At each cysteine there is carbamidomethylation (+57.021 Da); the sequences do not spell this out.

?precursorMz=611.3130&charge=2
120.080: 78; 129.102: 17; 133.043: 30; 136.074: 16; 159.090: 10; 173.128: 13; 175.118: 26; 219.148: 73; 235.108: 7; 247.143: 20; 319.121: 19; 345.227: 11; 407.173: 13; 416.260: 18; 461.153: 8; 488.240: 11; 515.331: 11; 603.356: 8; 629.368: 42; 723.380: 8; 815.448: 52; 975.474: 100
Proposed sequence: FVCWNVAGLR
Estimated confidence: 0.99
Molecular formula: C56H84N16O13S
Calculated monoisotopic mass: 1220.6124 Da
Explained intensity: 84%
Cleavages seen: 7 of 9
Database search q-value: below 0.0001
From protein: exodeoxyribonuclease III (exo-3, G5EBR7)
Location: 36-45
Protein's organism: Caenorhabditis elegans
Precursor neutral mass: 1220.611 Da
Order not fixed by the main ion series: F1-V2, G8-L9
Marked peaks:
975.474,y8
120.080,imm(F)
219.148,a2
815.448,y7
629.368,y6
133.043,imm(C(cam))
175.118,y1
247.143,b2
416.260,y4
407.173,b3
515.331,y5
345.227,y3
488.240,y8²⁺
159.090,imm(W)

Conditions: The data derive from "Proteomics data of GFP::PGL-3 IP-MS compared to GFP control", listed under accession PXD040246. Taxon: Caenorhabditis elegans. Experimental condition: material: embryos; treatment: heat stress (26 °C); extract: GFP-Trap immunoprecipitation. Protease: trypsin. The peptide ions were fragmented by HCD; the mass spectrometer was Orbitrap Exploris 480.